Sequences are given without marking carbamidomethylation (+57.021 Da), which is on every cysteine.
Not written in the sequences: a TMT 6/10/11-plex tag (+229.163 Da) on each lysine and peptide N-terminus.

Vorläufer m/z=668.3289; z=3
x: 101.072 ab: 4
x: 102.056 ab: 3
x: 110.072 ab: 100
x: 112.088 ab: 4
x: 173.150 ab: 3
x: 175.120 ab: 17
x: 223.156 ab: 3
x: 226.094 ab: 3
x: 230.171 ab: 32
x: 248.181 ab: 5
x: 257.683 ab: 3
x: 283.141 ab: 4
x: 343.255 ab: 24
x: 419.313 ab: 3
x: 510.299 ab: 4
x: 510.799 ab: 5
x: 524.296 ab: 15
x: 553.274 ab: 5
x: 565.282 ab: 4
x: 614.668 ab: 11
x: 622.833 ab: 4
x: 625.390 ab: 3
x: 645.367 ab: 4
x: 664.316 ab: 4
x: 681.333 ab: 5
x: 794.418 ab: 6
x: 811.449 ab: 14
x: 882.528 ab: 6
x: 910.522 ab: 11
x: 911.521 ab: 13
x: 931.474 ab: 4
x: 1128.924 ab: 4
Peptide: LPGQEGVHIQPM[+15.9949]S[+79.9663]ER, 90%
PTMs: oxidation on M12 and phosphorylation on S13
Formula: C79[13C]4H137N23[15N]O29PS
Precursor mass error: +5.1 ppm
Explained intensity: 76%
Bond coverage: 6 of 14
Source protein: Prickle-like protein 2 (Prickle2, Q80Y24)
Location: 655-669
Observed mass: 2001.965 Da
Residues whose order the peaks leave open: P2-Q4, E5-G6, I9-E14
Peak labels:
y1	175.120
b1	343.255
b4	625.390
b6	811.449
b7	910.522
b8²⁺	524.296
a7	882.528
int. PGQ	283.141
immonium Q	101.072
immonium E	102.056
immonium H	110.072
immonium R-NH3	112.088
tag ion	230.171
b7 13C	911.521

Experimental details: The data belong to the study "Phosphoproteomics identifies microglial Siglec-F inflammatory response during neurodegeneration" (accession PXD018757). Sample source (organism): Mus musculus. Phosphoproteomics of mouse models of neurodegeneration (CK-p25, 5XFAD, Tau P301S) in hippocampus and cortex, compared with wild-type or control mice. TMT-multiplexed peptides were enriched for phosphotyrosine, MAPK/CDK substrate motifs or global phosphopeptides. Enzyme: trypsin. Acquired with HCD fragmentation.